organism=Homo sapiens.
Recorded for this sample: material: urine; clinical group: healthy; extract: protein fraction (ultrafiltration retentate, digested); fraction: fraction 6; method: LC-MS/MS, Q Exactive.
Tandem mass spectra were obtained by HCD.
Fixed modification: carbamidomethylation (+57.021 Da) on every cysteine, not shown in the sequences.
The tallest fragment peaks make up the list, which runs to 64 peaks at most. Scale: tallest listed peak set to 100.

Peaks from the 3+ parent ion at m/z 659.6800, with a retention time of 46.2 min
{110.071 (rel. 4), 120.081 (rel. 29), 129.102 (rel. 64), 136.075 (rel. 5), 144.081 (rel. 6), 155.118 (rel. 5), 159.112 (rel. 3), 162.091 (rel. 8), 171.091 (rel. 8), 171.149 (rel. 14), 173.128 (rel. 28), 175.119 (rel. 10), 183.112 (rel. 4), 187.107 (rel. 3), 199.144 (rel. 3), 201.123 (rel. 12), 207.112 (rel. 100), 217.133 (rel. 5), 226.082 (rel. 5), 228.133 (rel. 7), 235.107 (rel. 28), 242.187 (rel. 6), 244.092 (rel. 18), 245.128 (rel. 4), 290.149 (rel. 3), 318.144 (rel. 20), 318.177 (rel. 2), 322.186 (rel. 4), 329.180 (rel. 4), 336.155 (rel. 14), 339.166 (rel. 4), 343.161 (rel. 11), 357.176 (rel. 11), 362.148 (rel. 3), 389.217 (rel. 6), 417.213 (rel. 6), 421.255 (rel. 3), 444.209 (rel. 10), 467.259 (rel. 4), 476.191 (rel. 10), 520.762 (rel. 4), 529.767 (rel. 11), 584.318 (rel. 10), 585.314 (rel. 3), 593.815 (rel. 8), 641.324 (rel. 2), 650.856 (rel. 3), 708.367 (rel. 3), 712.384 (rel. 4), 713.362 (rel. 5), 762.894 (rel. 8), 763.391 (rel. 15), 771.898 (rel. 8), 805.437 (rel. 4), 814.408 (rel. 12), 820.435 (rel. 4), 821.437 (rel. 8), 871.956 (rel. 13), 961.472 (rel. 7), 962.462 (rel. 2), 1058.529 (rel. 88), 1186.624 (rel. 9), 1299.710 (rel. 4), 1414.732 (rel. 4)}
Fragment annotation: y1 +R = 175.119; y2 +F = 322.186; y3 +V = 421.255; y4 +Y = 584.318; y5 +E = 713.362; y6 +T = 814.408; y7 +F = 961.472; y8 +P = 1058.529; y8++ = 529.767; y9 +K = 1186.624; y9++ = 593.815; y10 +L = 1299.710; y11 +D = 1414.732; y12++ +Q = 771.898; y13++ +V = 821.437; y14++ +T = 871.956; b2 +SF = 235.107; b3 +T = 336.155; y8-H2O++ = 520.762; y12-H2O++ = 762.894; y12-NH3++ = 763.391; b3-H2O = 318.144; b4-H2O = 417.213; a2 = 207.112; internal TV-CO = 173.128; internal TV-H2O = 183.112; internal TV = 201.123; internal PF-CO = 217.133; internal VQ = 228.133; internal LK = 242.187; internal QD = 244.092; internal PF = 245.128; internal TVQ = 329.180; internal VQD = 343.161; internal QDL = 357.176; internal TVQD = 444.209; Imm-F = 120.081; Imm-Y = 136.075
Possible sequences:
- SFTVQDLKPFTEYVFR (prob. 90%)
Modified residues: none
Bond coverage: 14 of 15
From protein: Interleukin-6 receptor subunit beta (IL6ST, P40189)
Organism: Homo sapiens
Observed mass: 1976.018 Da
Residues the ladder does not order: S1-F2